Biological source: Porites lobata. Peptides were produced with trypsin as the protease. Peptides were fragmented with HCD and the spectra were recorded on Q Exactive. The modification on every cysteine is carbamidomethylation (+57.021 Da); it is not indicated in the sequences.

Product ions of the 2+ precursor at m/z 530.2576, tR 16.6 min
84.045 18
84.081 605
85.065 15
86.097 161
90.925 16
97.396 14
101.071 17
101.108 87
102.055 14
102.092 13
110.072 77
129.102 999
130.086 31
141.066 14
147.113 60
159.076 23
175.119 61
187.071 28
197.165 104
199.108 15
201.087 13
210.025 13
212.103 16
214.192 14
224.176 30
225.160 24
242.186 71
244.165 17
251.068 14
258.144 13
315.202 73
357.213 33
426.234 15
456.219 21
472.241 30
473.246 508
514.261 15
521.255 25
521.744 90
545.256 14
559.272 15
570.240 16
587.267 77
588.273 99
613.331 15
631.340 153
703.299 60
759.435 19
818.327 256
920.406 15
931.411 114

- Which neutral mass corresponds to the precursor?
  Take the m/z, subtract 1.00728, multiply what remains by 2, and you get 1058.501 Da.

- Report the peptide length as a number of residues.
  9 residues in total.

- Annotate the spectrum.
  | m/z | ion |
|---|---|
| 175.12 | y1 +R |
| 473.25 | y4 +PNS |
| 588.27 | y5 +D |
| 703.30 | y6 +D |
| 818.33 | y7 +D |
| 931.41 | y8 +I |
| 242.19 | b2 +KI |
| 357.21 | b3 +D |
| 472.24 | b4 +D |
| 587.27 | b5 +D |
| 456.22 | y4-NH3 |
| 224.18 | b2-H2O |
| 225.16 | b2-NH3 |
| 570.24 | b5-NH3 |
| 101.11 | a1 |
| 214.19 | a2 |
| 559.27 | a5 |
| 521.26 | precursor-H2O^2+ |
| 521.74 | precursor-NH3^2+ |
| 212.10 | int PN |
| 84.08 | Imm-K-NH3 |
| 86.10 | Imm-L/I |

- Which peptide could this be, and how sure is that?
  KIDDDPNSR (confident)

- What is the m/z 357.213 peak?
  The ion at m/z 357.213 is b3, corresponding to the first 3 residues (KID), charge 1+.

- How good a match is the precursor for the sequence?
  Expected m/z 530.2569; deviation +1.3 ppm.

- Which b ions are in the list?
  b2, b3, b4 and b5.